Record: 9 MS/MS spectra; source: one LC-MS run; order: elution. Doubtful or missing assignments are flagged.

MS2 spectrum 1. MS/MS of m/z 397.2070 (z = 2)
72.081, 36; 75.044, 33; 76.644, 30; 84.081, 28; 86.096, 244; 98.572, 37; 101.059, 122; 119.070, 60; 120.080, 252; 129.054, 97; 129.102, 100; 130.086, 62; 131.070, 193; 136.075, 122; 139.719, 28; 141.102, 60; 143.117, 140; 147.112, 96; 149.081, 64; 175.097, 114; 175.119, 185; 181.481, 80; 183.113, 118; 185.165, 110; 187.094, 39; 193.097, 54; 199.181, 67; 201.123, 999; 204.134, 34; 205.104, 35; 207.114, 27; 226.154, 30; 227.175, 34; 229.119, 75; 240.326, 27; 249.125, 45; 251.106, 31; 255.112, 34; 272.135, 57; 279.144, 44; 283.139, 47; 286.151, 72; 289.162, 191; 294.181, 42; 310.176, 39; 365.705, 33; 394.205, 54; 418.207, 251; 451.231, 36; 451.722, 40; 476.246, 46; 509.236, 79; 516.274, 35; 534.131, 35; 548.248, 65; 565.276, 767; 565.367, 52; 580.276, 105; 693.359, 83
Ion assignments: no assignments
ID: no peptide assigned
Measured neutral mass: 792.399 Da

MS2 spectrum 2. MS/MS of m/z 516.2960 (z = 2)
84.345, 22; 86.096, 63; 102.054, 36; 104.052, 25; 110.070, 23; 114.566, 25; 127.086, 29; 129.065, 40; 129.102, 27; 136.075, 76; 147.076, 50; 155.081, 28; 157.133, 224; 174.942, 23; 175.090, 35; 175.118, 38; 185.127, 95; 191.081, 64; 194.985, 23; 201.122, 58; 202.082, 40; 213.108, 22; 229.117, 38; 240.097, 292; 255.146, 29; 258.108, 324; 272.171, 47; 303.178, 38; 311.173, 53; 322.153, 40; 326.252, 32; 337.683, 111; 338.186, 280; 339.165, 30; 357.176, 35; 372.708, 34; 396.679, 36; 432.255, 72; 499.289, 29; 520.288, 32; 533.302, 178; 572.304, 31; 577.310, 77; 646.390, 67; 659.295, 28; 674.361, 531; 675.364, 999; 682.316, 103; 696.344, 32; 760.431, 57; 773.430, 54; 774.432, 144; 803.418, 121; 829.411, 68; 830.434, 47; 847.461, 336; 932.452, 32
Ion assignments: 175.118: y(1) +R; 303.178: y(2) +Q; 760.431: y(6); 847.461: y(7) +S; 185.127: b(2) +AL; 830.434: y(7)-NH3; 157.133: a(2); 86.096: imm(L/I); 102.054: imm(E)
ID: ALSEKSLQR (tentative)
Measured neutral mass: 1030.577 Da
Probably co-isolated: EQVPGFTPR [z=2] - 258.108: b(2); 272.171: y(2); 357.176: b(3); 520.288: y(4); 577.310: y(5); 674.361: y(6); 773.430: y(7)

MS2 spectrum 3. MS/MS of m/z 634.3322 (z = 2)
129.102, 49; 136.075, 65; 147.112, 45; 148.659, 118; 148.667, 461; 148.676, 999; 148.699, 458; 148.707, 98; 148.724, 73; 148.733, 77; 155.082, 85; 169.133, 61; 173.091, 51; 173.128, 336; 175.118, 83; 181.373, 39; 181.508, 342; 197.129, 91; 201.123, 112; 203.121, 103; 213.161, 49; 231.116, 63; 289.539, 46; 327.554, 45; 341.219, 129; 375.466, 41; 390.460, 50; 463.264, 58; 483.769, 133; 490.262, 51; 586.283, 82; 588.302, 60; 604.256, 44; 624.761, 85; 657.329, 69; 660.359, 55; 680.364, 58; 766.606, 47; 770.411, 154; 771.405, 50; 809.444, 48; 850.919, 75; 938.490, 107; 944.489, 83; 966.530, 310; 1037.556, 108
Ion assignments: 147.112: y(1) +K; 586.283: y(4) +FYE; 657.329: y(5) +A; 770.411: y(6) +I; 966.530: y(8) +PV; 483.769: y(8) 2+; 173.091: b(2) +AT; 129.102: y(1)-H2O; 155.082: b(2)-H2O; 136.075: imm(Y)
ID: ATEPVIAFYEK (good)
Error: +0.2 ppm
Measured neutral mass: 1266.650 Da

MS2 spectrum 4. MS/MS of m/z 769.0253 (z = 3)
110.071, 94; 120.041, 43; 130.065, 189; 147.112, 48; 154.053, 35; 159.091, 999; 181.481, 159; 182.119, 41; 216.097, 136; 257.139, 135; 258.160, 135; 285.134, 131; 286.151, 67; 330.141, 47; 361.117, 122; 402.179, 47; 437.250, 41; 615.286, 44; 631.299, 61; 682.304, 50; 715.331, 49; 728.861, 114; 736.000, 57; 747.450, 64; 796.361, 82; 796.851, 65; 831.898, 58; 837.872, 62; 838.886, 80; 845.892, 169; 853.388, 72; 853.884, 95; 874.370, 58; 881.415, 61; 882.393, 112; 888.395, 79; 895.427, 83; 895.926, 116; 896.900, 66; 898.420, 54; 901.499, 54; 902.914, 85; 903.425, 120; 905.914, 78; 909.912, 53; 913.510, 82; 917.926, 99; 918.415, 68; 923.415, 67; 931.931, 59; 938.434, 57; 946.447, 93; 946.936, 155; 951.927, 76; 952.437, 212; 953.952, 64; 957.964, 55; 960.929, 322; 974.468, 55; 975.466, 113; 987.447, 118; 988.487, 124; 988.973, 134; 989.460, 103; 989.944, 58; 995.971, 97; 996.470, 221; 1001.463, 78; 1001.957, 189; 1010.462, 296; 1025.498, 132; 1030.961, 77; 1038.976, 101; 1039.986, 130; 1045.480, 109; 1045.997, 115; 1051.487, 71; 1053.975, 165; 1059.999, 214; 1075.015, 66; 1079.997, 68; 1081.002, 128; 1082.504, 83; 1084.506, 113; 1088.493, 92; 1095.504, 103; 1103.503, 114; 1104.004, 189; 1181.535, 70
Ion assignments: 147.112: y(1) +K; 715.331: y(11) 2+; 903.425: y(14) 2+ +FTQ; 960.929: y(15) 2+ +D; 1010.462: y(16) 2+ +V; 1045.997: y(17) 2+ +A; 1095.504: y(18) 2+ +V; 951.927: y(15)-H2O 2+; 1001.463: y(16)-H2O 2+; 1001.957: y(16)-NH3 2+; 987.447: b(9)-H2O; 159.091: imm(W)
ID: DVAVDFTQEEWQQLDPEQK (fair); else GSNMDFREPTEEERAQRPR (speculative)
Measured neutral mass: 2304.054 Da

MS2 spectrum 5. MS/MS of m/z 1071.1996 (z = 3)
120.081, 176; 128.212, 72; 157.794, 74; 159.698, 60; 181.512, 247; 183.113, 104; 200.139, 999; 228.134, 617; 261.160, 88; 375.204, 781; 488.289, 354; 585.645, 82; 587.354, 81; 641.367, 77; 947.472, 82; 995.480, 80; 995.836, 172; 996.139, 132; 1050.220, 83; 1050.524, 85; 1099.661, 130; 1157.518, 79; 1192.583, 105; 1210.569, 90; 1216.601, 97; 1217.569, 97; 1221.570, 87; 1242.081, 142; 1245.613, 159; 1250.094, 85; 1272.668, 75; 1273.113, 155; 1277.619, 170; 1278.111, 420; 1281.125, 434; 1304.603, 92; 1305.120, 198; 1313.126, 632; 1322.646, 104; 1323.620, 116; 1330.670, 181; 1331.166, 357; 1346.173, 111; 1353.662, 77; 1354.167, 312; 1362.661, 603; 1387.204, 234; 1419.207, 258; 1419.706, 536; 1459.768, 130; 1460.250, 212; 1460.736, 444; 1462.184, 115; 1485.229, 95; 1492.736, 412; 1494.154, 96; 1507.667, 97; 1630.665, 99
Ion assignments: 947.472: y(7); 1221.570: y(9) +NC(cam); 1507.667: y(12) +GQT; 1242.081: y(20) 2+; 1277.619: y(21) 2+ +A; 1313.126: y(22) 2+ +A; 1362.661: y(23) 2+ +V; 1419.207: y(24) 2+ +L; 1492.736: y(25) 2+ +F; 228.134: b(2) +NI; 375.204: b(3) +F; 488.289: b(4) +L; 587.354: b(5) +V; 1099.661: b(10); 1353.662: b(23) 2+; 1304.603: y(10)-H2O; 1245.613: y(21)-CH4SO 2+; 1281.125: y(22)-CH4SO 2+; 1354.167: y(23)-NH3 2+; 1387.204: y(24)-CH4SO 2+; 1460.736: y(25)-CH4SO 2+; 641.367: b(6)-NH3; 1217.569: b(21)-NH3 2+; 200.139: a(2); 261.160: int IF; 120.081: imm(F); 1278.111: y(21) 2+ M+1; 1419.706: y(24) 2+ M+1
ID: NIFLVAATLRPETMFGQTNC(cam)WVRPDM(ox)K (good); else NIFLVAATLRPETM(ox)FGQTNC(cam)WVRPDMK (speculative)
Error: -0.2 ppm
Measured neutral mass: 3210.577 Da

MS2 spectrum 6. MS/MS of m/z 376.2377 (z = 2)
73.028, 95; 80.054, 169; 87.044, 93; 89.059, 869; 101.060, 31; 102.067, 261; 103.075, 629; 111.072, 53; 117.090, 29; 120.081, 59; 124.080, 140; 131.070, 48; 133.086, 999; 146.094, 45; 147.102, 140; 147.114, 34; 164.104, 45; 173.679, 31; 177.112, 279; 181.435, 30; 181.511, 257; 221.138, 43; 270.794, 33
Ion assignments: no assignments
ID: unassigned
Measured neutral mass: 750.461 Da

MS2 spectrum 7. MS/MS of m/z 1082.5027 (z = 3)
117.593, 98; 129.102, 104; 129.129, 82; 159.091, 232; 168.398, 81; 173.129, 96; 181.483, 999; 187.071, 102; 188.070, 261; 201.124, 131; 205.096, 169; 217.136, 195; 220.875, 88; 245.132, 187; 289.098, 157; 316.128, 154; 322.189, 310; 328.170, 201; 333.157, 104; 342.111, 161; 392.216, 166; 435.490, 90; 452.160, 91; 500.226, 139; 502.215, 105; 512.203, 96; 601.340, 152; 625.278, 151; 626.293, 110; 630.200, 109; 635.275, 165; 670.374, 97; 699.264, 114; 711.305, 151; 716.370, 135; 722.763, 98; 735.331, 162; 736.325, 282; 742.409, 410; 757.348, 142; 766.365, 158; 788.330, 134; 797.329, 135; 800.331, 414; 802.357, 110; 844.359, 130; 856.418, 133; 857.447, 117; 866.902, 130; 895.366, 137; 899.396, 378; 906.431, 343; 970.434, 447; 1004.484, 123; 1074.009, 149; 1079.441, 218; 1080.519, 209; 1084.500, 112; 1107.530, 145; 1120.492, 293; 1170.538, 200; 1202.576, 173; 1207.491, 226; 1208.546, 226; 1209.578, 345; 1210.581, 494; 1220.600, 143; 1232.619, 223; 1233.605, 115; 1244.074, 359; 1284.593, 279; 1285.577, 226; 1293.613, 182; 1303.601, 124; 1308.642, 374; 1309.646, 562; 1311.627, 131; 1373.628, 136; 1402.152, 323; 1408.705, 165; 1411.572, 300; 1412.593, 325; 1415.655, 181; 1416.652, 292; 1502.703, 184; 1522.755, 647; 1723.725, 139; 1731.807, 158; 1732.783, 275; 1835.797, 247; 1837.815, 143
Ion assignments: 322.189: y(2) +FR; 800.331: y(6); 899.396: y(7) +V; 970.434: y(8) +A; 1170.538: y(10) +SL; 1284.593: y(11) +N; 1415.655: y(12) +M; 601.340: b(5); 716.370: b(6) +D; 1202.576: b(10); 1303.601: b(11) +T; 766.365: b(13) 2+ +ID; 1731.807: b(15) +AE; 736.325: y(6)-CH4SO; 906.431: y(8)-CH4SO; 1220.600: y(11)-CH4SO; 757.348: b(13)-H2O 2+; 1416.652: y(12) M+1
ID: KMDLIDLEDETIDAEVMNSLAVTM(ox)DDFR (firm)
Error: +1.1 ppm
Measured neutral mass: 3244.486 Da

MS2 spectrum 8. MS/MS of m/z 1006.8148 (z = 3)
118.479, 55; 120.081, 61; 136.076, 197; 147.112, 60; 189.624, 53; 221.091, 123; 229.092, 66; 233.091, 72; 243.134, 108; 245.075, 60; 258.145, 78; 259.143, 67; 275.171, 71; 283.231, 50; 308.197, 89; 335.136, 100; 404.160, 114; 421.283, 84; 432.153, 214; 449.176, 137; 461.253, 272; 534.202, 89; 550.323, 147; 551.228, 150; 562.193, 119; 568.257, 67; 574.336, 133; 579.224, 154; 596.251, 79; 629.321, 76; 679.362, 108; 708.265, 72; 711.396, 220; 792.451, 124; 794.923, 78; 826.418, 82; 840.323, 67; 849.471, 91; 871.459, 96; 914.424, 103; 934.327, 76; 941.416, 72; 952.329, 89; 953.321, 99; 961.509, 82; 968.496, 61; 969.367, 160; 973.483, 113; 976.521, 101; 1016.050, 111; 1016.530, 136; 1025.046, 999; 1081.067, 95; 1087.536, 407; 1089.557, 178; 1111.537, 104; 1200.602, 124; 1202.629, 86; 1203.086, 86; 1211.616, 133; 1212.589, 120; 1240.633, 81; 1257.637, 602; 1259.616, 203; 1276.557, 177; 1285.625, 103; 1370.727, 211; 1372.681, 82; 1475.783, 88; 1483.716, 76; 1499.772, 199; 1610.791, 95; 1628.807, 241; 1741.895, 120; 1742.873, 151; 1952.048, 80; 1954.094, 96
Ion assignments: no assignments
ID: none found
Measured neutral mass: 3017.423 Da

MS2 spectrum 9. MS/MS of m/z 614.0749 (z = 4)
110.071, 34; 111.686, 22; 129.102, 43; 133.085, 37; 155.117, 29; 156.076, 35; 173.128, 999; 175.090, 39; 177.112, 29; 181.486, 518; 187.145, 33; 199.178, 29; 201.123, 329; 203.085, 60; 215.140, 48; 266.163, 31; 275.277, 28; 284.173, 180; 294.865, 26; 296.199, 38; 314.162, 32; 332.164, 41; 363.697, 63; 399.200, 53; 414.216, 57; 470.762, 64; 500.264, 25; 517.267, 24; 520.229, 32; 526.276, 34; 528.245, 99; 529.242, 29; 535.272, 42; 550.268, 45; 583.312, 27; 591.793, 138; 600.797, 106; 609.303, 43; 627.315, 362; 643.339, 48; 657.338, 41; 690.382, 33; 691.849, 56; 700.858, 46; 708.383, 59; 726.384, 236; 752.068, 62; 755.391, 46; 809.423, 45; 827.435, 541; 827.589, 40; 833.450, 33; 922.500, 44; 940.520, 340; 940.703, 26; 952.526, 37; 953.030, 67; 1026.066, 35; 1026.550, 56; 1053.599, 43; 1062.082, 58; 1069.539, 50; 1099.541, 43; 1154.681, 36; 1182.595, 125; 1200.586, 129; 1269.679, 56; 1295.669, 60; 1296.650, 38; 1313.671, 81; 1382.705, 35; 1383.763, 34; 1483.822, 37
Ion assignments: 284.173: y(2) +HK; 399.200: y(3) +D; 528.245: y(4) +E; 627.315: y(5) +V; 314.162: y(5) 2+; 726.384: y(6) +V; 363.697: y(6) 2+; 827.435: y(7) +T; 414.216: y(7) 2+; 940.520: y(8) +L; 470.762: y(8) 2+; 1053.599: y(9) +I; 1269.679: y(11) +DT; 1483.822: y(13) +TI; 952.526: y(17) 2+; 1026.066: y(18) 2+ +M(ox); 201.123: b(2) +TV; 332.164: b(3) +M; 700.858: b(13) 2+; 129.102: y(1)-H2O; 266.163: y(2)-H2O; 609.303: y(5)-H2O; 708.383: y(6)-H2O; 809.423: y(7)-H2O; 922.500: y(8)-H2O; 1382.705: b(13)-H2O; 691.849: b(13)-H2O 2+; 173.128: a(2); 175.090: int MA-CO; 187.145: int TI-CO; 203.085: int MA; 215.140: int TI; 110.071: imm(H); 953.030: y(17) 2+ M+1
ID: TVMAM(ox)GILHTIDTILTVVEDHK (good); else TVM(ox)AMGILHTIDTILTVVEDHK (speculative)
Error: -0.0 ppm
Measured neutral mass: 2452.270 Da

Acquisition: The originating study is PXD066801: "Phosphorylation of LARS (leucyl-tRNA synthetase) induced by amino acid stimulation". Organism of origin: Homo sapiens. The sample: strain: HEK293T; material: cells; genotype: overexpression of FLAG-tagged LARS; extract: anti-FLAG affinity purification, in-gel digest of LARS band. Protease for the digest: trypsin. MS instrument: Orbitrap Eclipse.